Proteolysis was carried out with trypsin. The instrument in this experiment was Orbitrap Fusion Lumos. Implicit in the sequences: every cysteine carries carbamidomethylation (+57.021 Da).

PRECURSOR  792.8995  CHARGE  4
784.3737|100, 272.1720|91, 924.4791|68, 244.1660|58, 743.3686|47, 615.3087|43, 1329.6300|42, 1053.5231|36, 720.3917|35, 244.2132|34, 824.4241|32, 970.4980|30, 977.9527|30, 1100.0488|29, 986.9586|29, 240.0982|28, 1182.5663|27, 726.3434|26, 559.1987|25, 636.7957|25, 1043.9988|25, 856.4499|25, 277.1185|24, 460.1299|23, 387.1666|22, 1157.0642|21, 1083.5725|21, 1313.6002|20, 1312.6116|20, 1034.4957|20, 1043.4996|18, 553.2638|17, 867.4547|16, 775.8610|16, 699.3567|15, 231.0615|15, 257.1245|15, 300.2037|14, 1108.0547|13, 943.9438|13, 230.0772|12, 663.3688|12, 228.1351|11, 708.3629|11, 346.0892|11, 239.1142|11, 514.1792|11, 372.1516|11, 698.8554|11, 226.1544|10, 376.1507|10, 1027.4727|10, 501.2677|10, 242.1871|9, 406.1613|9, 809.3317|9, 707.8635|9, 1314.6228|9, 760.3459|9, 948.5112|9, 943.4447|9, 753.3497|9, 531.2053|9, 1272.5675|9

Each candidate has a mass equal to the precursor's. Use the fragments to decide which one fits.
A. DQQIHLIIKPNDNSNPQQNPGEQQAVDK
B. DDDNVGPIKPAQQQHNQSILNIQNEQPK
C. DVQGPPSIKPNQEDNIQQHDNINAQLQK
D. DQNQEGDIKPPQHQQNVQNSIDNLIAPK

Candidate B. Looking at matched b and y ions, we get 1 for A, 17 for B, 0 for C and 2 for D.

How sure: near certain
Fragment ions:
- y2+, 244.1660
- y6+, 743.3686
- y5+, 615.3087
- y8+, 970.4980
- b18-H2O++, 977.9527
- b20++, 1100.0488
- b18++, 986.9586
- y6-NH3+, 726.3434
- b5+, 559.1987
- b19++ M+1, 1043.9988
- y7+, 856.4499
- b4+, 460.1299
- b21++, 1157.0642
- y9+, 1083.5725
- b19++, 1043.4996
- b11-NH3++, 553.2638
- b2+, 231.0615
- y19++, 1108.0547
- b17++ M+1, 943.9438
- b3+, 346.0892
- internal-QNE, 372.1516
- y2-H2O+, 226.1544
- y4+, 501.2677
- b8-NH3+, 809.3317
- b17++, 943.4447
- a5+, 531.2053